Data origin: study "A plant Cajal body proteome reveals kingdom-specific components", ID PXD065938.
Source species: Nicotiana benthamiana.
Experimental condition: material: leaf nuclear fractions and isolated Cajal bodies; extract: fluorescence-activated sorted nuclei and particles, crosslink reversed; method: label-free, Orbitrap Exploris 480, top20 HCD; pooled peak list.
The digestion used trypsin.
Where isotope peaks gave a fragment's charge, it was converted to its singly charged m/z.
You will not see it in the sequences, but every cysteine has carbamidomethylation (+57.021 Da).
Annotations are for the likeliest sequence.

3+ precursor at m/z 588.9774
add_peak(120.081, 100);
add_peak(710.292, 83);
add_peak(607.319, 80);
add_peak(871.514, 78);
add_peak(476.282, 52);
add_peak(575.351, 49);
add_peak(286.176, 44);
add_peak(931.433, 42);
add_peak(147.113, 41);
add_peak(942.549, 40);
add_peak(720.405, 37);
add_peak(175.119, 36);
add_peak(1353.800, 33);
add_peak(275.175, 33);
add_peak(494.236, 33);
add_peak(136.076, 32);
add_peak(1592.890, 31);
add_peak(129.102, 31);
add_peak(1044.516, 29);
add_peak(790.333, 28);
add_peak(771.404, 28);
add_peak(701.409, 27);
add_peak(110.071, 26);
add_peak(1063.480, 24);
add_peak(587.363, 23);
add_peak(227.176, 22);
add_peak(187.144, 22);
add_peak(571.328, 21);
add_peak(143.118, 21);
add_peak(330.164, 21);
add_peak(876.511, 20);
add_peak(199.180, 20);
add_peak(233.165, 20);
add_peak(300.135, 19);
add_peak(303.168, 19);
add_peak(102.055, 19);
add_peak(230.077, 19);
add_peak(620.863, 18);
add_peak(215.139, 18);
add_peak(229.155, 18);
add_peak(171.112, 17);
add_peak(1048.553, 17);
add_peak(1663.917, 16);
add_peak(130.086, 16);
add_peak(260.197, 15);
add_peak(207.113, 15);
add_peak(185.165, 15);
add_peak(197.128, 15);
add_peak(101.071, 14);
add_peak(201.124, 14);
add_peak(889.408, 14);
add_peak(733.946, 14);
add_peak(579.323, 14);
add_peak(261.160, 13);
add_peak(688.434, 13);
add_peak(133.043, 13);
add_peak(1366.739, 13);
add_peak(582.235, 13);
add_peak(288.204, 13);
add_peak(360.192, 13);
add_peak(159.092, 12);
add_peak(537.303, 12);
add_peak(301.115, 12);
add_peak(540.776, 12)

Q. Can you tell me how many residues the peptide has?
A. A total of 14 residues.

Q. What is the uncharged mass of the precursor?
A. Take the m/z, subtract 1.00728, multiply what remains by 3, and you get 1763.910 Da.

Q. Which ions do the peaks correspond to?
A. 175.119 [y1 +R], 288.204 [y2 +I], 587.363 [y4 +WL], 701.409 [y5 +N], 871.514 [y7 +GL], 942.549 [y8 +A], 582.235 [b4], 710.292 [b5 +Q], 101.071 [Q immonium], 136.076 [Y immonium], 159.092 [W immonium]

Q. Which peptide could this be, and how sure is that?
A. M[+15.9949]RDYQLAGLNWLIR
Chance of being right: 0.99